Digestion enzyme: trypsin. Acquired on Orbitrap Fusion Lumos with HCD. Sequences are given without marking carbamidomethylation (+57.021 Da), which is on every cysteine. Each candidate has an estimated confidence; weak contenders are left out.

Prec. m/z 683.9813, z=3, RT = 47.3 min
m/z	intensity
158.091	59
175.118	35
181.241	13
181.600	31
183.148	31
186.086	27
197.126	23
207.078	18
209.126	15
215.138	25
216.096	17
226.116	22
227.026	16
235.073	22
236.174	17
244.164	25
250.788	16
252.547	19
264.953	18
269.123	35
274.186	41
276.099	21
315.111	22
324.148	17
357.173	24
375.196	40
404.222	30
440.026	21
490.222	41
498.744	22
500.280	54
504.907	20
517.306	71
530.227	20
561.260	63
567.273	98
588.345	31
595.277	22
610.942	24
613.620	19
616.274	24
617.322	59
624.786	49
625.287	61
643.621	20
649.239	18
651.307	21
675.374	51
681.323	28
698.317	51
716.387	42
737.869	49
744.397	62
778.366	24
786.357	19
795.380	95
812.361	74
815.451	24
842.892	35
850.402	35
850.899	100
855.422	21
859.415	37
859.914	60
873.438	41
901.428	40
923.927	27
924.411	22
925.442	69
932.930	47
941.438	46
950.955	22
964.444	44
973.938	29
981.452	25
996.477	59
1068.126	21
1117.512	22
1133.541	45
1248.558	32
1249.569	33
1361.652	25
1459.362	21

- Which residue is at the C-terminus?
  Lysine, K.

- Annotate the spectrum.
  850.899 y15-17^2, 567.273 y10^2, 795.380 y14^2, 812.361 y7, 925.442 y8, 561.260 y5, 625.287 b6-64, 859.914 y15^2 M+1, 996.477 y9, 158.091 a2, 698.317 y6, 737.869 y13^2, 624.786 y11^2, 932.930 y16^2, 1133.541 y10, 490.222 y4, 375.196 y3, 859.415 y15^2, 850.402 y15-18^2, 269.123 b3-64, 1249.569 y11 M+1, 1248.558 y11, 681.323 y12^2, 186.086 b2, 923.927 y16-18^2, 1361.652 y12, 357.173 int. QDL, 616.274 y11-17^2, 315.111 b3-18, 924.411 y16-17^2, 498.744 y9^2, 276.099 int. M[Oxidation]Q

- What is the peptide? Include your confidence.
  - NAM[Oxidation]QDLIDHAINHADNNK (prob. 99%)